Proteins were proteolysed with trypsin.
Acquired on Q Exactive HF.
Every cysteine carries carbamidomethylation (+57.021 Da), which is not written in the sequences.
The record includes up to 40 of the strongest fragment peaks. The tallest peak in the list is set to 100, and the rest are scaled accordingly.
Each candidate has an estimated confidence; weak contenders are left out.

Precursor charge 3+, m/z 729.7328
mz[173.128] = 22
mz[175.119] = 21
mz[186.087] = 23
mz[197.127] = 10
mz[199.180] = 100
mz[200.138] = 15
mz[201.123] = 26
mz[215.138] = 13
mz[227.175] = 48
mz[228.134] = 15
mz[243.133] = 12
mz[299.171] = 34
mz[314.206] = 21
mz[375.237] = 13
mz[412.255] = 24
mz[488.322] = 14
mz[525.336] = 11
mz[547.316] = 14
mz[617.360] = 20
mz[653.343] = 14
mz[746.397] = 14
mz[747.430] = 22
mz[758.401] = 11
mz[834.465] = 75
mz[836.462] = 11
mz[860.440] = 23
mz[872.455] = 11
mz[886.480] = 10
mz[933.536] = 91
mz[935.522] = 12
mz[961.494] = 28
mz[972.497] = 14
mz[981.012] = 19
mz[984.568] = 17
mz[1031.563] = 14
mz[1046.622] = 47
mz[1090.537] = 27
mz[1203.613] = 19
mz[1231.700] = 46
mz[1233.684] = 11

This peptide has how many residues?
Residues: 19.

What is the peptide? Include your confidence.
1. LLSLTDKNVLETNEELSIR, confident, 99%

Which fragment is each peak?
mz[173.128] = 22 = int. LS-28
mz[175.119] = 21 = y1
mz[186.087] = 23 = n/a
mz[197.127] = 10 = int. LT-18
mz[199.180] = 100 = a2
mz[200.138] = 15 = n/a
mz[201.123] = 26 = int. LS
mz[215.138] = 13 = int. LT
mz[227.175] = 48 = b2
mz[228.134] = 15 = n/a
mz[243.133] = 12 = int. LE
mz[299.171] = 34 = n/a
mz[314.206] = 21 = b3
mz[375.237] = 13 = y3
mz[412.255] = 24 = n/a
mz[488.322] = 14 = y4
mz[525.336] = 11 = n/a
mz[547.316] = 14 = n/a
mz[617.360] = 20 = y5
mz[653.343] = 14 = n/a
mz[746.397] = 14 = y6
mz[747.430] = 22 = n/a
mz[758.401] = 11 = n/a
mz[834.465] = 75 = n/a
mz[836.462] = 11 = n/a
mz[860.440] = 23 = y7
mz[872.455] = 11 = n/a
mz[886.480] = 10 = n/a
mz[933.536] = 91 = n/a
mz[935.522] = 12 = n/a
mz[961.494] = 28 = y8
mz[972.497] = 14 = y17-17(2+)
mz[981.012] = 19 = y17(2+)
mz[984.568] = 17 = b9
mz[1031.563] = 14 = n/a
mz[1046.622] = 47 = n/a
mz[1090.537] = 27 = y9
mz[1203.613] = 19 = y10
mz[1231.700] = 46 = n/a
mz[1233.684] = 11 = n/a